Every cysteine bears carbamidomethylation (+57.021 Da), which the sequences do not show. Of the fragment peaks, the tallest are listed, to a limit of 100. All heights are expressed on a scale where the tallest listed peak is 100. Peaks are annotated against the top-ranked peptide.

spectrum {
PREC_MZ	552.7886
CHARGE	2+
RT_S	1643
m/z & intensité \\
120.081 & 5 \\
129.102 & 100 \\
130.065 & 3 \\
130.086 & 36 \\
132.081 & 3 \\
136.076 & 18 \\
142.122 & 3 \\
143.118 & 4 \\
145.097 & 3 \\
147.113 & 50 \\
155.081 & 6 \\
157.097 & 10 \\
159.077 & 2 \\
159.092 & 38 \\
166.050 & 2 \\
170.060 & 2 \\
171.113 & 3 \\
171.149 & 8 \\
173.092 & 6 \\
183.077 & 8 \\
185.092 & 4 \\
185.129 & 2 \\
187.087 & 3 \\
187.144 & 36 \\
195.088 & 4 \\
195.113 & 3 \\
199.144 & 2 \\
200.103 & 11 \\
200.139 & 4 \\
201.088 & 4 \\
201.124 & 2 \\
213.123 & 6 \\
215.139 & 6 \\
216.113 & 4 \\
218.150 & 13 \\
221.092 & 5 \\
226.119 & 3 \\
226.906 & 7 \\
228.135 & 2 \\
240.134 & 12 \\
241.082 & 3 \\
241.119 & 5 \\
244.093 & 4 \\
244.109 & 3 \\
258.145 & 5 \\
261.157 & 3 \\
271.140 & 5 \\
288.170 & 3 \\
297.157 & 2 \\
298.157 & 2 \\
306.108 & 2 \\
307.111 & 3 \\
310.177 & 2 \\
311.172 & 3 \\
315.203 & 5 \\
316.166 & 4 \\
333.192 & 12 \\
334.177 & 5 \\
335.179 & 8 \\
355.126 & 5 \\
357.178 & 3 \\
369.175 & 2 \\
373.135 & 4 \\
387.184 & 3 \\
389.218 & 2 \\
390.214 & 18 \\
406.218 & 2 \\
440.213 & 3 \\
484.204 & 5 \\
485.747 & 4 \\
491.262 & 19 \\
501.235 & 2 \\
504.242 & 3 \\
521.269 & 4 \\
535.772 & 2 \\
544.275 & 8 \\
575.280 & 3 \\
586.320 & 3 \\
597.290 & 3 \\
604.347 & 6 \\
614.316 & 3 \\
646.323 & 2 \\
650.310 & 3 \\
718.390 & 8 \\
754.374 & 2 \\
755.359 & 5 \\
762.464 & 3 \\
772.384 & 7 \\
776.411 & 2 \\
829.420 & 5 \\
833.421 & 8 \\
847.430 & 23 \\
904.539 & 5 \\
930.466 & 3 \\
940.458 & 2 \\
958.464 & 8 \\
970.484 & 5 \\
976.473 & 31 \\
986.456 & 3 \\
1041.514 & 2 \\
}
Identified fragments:
mz,ion
129.102,y1-H2O+
130.086,y1-NH3+
147.113,y1+
159.077,int. TG
159.092,immonium W
187.144,int. LT-CO
200.139,int. NL-CO
215.139,int. LT
216.113,int. GW-CO
228.135,int. NL
240.134,b2-H2O+
241.119,b2-NH3+
244.093,int. EN
244.109,int. GW
258.145,b2+
316.166,y2-NH3+
333.192,y2+
355.126,int. EEN-H2O
357.178,int. ENL
369.175,b3-H2O+
373.135,int. EEN
387.184,b3+
390.214,y3+
484.204,b4-NH3+
491.262,y4+
501.235,b4+
544.275,p-NH3++
586.320,a5+
597.290,b5-NH3+
604.347,y5+
614.316,b5+
718.390,y6+
754.374,b7-H2O+
755.359,b7-NH3+
772.384,b7+
829.420,y7-H2O+
847.430,y7+
930.466,a8+
940.458,b8-H2O+
958.464,b8+
976.473,y8+
Best hit: KEENLTGWK, secure
Modified residues: none; Precursor mass error: +1.4 ppm; Matched intensity: 66%; Bonds covered: 8 of 8; Protein match: 70 kDa neurofilament protein (Q01241); Order not shown by the fragments: none

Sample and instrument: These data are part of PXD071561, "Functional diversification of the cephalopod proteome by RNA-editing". The sample derives from Doryteuthis pealeii. Multi-protease digestion; acetyl-lysine, ADP-ribosylation remnant (snake venom phosphodiesterase) and ubiquitin remnant enrichments with matching abundance runs; LC-MS/MS on an Orbitrap Exploris 480. The sample was digested using trypsin. Run on Orbitrap Exploris 480, fragmented with HCD.